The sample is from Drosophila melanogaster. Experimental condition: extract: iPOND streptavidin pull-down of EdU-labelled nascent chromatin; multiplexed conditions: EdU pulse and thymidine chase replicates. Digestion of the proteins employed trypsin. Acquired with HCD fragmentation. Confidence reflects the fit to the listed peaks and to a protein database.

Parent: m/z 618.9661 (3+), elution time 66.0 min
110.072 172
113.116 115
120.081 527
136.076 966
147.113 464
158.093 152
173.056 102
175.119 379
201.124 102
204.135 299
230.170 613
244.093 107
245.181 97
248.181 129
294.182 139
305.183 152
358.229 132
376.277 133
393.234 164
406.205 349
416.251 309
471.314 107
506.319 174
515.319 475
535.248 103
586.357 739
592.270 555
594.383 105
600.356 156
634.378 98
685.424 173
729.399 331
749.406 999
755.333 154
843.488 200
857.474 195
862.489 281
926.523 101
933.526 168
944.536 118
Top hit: (tmt)-WVAVGDENYGEGSSR (0.99)
PTMs: a TMT 6/10/11-plex tag on the N-terminus; Elemental formula: C77[13C]4H120N21[15N]O28; Calculated mass: 1853.8747 Da; Matched intensity: 50%; Backbone bonds with an ion: 10 of 14; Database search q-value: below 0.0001; From protein: Aconitate hydratase, mitochondrial (mAcon1, Q9VIE8); Organism: Drosophila melanogaster; Neutral mass: 1853.876 Da; Order taken from the database: G5-D6, E7-N8, G12-S14
Matched peaks: 136.076 = immonium Y, 586.357 = b3, 230.170 = intact tag, 592.270 = y6, 515.319 = b2, 175.119 = y1, 406.205 = y4, 416.251 = b1, 857.474 = b6, 685.424 = b4, 755.333 = y7, 158.093 = y1-17, 244.093 = internal EN, 535.248 = y5, 173.056 = internal GD